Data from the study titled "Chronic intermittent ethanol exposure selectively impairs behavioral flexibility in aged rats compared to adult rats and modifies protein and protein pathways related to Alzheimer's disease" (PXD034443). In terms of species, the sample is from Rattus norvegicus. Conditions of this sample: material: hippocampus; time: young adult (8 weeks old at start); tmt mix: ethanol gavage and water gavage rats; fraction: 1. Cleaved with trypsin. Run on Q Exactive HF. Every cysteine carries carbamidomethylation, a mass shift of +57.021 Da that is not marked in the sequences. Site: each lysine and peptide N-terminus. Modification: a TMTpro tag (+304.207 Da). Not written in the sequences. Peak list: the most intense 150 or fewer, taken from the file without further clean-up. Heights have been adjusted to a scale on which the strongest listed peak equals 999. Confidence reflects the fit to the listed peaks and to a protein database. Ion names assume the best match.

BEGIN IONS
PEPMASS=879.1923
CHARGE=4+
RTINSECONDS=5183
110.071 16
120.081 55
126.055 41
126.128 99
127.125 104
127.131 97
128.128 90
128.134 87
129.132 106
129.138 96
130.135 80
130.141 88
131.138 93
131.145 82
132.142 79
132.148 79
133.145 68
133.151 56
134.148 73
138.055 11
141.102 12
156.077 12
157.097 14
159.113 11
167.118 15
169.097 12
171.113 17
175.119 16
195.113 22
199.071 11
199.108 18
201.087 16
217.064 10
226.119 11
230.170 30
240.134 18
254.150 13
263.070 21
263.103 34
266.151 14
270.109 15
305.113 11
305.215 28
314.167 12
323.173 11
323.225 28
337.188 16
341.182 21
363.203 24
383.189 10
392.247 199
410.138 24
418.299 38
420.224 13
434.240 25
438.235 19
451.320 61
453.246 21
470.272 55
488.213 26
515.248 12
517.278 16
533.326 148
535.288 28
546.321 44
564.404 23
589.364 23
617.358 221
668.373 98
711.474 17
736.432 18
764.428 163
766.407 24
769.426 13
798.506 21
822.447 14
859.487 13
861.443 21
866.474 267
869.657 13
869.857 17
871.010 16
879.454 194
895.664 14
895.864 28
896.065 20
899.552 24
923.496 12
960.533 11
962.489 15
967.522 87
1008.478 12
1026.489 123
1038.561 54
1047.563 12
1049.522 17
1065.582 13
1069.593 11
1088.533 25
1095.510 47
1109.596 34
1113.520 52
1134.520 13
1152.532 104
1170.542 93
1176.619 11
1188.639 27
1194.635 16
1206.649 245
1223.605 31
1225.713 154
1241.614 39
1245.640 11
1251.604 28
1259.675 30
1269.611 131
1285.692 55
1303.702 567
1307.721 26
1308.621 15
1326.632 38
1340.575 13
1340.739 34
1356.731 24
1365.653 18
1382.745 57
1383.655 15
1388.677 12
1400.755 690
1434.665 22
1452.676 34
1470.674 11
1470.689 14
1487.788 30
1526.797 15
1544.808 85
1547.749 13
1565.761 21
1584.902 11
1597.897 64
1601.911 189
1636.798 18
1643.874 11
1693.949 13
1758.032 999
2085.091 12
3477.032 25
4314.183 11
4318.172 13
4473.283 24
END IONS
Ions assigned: 175.119 is y1; 470.272 is y4; 668.373 is y6; 769.426 is y7; 866.474 is y8; 967.522 is y9; 1038.561 is y10; 1109.596 is y11; 1206.649 is y12; 1303.702 is y13; 1400.755 is y14; 1487.788 is y15; 1544.808 is y16; 1643.874 is y17; 822.447 is y17^2; 392.247 is b1; 546.321 is b3; 617.358 is b4; 764.428 is b5; 1026.489 is b7; 1113.520 is b8; 1170.542 is b9; 1269.611 is b10; 1326.632 is b11; 1383.655 is b12; 1470.689 is b13; 453.246 is y4-NH3; 1188.639 is y12-H2O; 1285.692 is y13-H2O; 1382.745 is y14-H2O; 1526.797 is y16-H2O; 861.443 is b6-H2O; 962.489 is b7-CH4SO; 1008.478 is b7-H2O; 1049.522 is b8-CH4SO; 1095.510 is b8-H2O; 1152.532 is b9-H2O; 1251.604 is b10-H2O; 1308.621 is b11-H2O; 1365.653 is b12-H2O; 1452.676 is b13-H2O; 1565.761 is b14-H2O; 1636.798 is b15-H2O; 589.364 is a4; 736.432 is a5; 1241.614 is a10; 141.102 is int. PA-CO; 157.097 is int. GV; 167.118 is int. PP-CO; 169.097 is int. PA; 171.113 is int. TP-CO; 195.113 is int. PP; 199.108 is int. TP; 201.087 is int. AE; 226.119 is int. PGA; 240.134 is int. PAA; 263.070 is int. DM[Oxidation]; 263.103 is int. FD; 266.151 is int. PPA; 337.188 is int. PPAA; 341.182 is int. VGSP; 363.203 is int. PPPA; 410.138 is int. FDM[Oxidation]; 434.240 is int. PPPAA; 438.235 is int. PPAAT; 488.213 is int. PGAFD; 535.288 is int. PPPAAT; 120.081 is immonium F; 305.215 is intact tag; 126.128 is reporter ion; 127.125 is reporter ion; 127.131 is reporter ion; 128.128 is reporter ion; 128.134 is reporter ion; 129.132 is reporter ion; 129.138 is reporter ion; 130.135 is reporter ion; 130.141 is reporter ion; 131.138 is reporter ion; 131.145 is reporter ion; 132.142 is reporter ion; 132.148 is reporter ion; 133.145 is reporter ion; 133.151 is reporter ion; 134.148 is reporter ion
Proposed peptide: SPGAFDM[Oxidation]SGVGGSLAESVGSPPPAATPTPTPPTR
Confidence in the match: firm
Mods: oxidation on M7; Share of listed intensity explained: 67%; Bond coverage: 25 of 33